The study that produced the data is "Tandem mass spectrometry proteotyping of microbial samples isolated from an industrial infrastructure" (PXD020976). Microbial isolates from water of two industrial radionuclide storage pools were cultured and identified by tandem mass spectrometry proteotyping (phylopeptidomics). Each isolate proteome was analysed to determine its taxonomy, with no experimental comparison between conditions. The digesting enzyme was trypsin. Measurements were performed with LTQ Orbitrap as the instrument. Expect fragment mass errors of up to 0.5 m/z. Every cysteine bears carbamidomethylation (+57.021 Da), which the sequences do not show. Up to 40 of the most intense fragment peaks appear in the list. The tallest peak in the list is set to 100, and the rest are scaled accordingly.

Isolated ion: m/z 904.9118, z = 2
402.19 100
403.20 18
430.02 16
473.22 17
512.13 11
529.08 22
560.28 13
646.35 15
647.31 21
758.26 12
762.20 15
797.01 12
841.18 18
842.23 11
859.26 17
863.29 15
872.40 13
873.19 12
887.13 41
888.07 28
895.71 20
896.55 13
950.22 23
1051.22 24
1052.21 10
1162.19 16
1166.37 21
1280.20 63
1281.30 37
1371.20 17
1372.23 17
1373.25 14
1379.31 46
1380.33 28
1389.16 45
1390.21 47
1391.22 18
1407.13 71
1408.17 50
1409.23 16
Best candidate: TDNVVNDTSTDSSAPASK
Est. probability: 0.99
Modified residues: none; Molecular formula: C71H117N21O34; Calculated mass: 1807.8072 Da; Share of listed intensity explained: 70%; Bonds covered: 12 of 17; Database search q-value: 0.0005; Measured neutral mass: 1807.809 Da
Peak annotations: 402.19 = y(4), 473.22 = y(5) +A, 560.28 = y(6) +S, 647.31 = y(7) +S, 762.20 = y(8) +D, 863.29 = y(9) +T, 950.22 = y(10) +S, 1051.22 = y(11) +T, 1166.37 = y(12) +D, 1280.20 = y(13) +N, 1379.31 = y(14) +V, 797.01 = y(16)++ +NV, 430.02 = b(4), 529.08 = b(5) +V, 758.26 = b(7) +ND, 859.26 = b(8) +T, 1162.19 = b(11) +STD, 1407.13 = b(14) +SSA, 512.13 = b(5)-NH3, 841.18 = b(8)-H2O, 895.71 = precursor-H2O++, 403.20 = y(4) 13C, 1052.21 = y(11) 13C, 1281.30 = y(13) 13C, 1380.33 = y(14) 13C, 1408.17 = b(14) 13C